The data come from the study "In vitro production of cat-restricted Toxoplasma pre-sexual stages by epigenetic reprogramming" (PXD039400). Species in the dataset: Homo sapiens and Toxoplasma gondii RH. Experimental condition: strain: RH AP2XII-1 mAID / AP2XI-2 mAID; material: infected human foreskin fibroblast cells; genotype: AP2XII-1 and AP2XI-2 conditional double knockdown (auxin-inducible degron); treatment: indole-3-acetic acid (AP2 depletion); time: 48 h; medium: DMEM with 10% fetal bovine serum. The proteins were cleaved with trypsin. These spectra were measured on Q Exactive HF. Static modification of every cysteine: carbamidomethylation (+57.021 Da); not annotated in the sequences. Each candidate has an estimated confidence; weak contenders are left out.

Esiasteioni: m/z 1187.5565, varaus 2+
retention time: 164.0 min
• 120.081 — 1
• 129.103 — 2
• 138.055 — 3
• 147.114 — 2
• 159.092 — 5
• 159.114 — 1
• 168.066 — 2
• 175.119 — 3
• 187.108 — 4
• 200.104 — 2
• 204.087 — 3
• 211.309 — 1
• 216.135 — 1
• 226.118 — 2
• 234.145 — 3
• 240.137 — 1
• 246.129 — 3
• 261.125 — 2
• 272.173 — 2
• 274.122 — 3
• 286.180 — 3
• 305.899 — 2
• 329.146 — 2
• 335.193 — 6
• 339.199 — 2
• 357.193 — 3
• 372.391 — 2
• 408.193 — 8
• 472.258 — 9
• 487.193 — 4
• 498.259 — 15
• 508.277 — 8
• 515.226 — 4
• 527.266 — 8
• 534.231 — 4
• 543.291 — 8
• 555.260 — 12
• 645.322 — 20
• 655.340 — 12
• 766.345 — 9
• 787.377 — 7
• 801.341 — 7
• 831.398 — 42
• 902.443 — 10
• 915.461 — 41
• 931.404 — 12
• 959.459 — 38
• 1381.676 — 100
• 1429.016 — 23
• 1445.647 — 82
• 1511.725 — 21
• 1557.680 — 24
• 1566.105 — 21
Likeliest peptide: SVVWAQEEPM(ox)NQGAWFYTSK (probable, 90%)
PTMs: oxidation on M10 | Elemental formula: C108H152N26O33S | Theoretical neutral mass: 2373.0736 Da | Matched intensity: 46% | Cleavages seen: 13 of 19 | Taxon: Toxoplasma gondii | Neutral mass: 2373.098 Da
Fragment annotation: 147.114: y1, 234.145: y2, 335.193: y3, 498.259: y4, 645.322: y5, 831.398: y6, 902.443: y7, 959.459: y8, 1445.647: y12, 187.108: b2, 286.180: b3, 472.258: b4, 543.291: b5, 129.103: y1-H2O, 216.135: y2-H2O, 1557.680: y13-NH3, 159.114: a2, 200.104: int. AQ, 329.146: int. AQE, 357.193: int. VWA, 515.226: int. WAQE, 120.081: immonium F, 159.092: immonium W